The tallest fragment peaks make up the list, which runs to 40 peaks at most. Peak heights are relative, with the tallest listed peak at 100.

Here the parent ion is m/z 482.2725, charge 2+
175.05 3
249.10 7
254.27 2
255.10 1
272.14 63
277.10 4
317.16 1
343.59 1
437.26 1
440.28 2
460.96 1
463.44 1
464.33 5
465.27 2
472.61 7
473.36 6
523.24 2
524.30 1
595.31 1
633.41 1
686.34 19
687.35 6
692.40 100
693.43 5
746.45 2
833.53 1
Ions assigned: 175.05 is y1 +R | 272.14 is y2 +P | 440.28 is b5 | 692.40 is b7 +HD | 693.43 is b7 isotope
Top hit: GVVIAHDPR (0.95)
Modifications: none; Chemical formula: C42H70N14O12; Theoretical neutral mass: 962.5298 Da; Error: +0.7 ppm; Explained intensity: 70%; Backbone bonds with an ion: 3 of 8; Protein: Phosphoglucomutase (SAMN02745229_01555, A0A1M5YL40); Residues: 94-102; Protein's organism: Butyrivibrio fibrisolvens; Observed mass: 962.530 Da; Order taken from the database: G1-A5, H6-D7

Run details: Digestion: trypsin. Fragmentation mode: CID. Fragments were measured at unit resolution, so match them within 0.5 m/z.